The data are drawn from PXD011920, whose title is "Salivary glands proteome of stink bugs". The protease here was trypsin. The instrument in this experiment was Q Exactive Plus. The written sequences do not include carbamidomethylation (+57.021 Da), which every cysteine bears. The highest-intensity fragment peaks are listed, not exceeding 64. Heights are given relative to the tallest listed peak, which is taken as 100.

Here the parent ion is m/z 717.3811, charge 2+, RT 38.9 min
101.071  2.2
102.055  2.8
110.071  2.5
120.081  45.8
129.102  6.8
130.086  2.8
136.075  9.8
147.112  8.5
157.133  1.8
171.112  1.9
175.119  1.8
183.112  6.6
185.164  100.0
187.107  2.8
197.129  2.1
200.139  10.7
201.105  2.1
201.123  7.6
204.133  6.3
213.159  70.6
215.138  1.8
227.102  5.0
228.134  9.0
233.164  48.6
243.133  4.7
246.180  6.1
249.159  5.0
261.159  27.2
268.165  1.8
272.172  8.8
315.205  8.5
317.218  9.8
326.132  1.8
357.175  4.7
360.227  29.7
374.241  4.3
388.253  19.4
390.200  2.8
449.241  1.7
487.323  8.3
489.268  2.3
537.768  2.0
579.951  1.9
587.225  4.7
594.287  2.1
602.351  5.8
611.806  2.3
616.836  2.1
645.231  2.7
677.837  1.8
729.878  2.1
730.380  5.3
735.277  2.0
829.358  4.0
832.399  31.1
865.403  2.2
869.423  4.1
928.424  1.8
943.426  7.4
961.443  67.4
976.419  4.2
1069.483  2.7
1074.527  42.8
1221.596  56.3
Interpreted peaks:
immonium E	102.055
immonium F	120.081
y_1-H2O	129.102
y_1-NH3	130.086
y_1	147.112
int. VA	171.112
a_2	185.164
b_2	213.159
int. LE-CO	215.138
int. IF-CO	233.164
int. LE	243.133
y_2	246.180
int. IF	261.159
y_3	317.218
int. DVAA	357.175
b_3	360.227
int. IFL	374.241
y_4	388.253
int. FLE	390.200
y_5	487.323
y_10++	537.768
b_5	602.351
b_7	832.399
y_9-H2O	943.426
y_9	961.443
y_10	1074.527
y_11	1221.596
Peptide candidates: {"VIFLEDDDVAAVK": "99%"}
Molecular formula: C65H104N14O22 | Error: +1.9 ppm | Backbone bonds with an ion: 10 of 12 | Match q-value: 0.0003 | Precursor neutral mass: 1432.748 Da | Residues the ladder does not order: V1-I2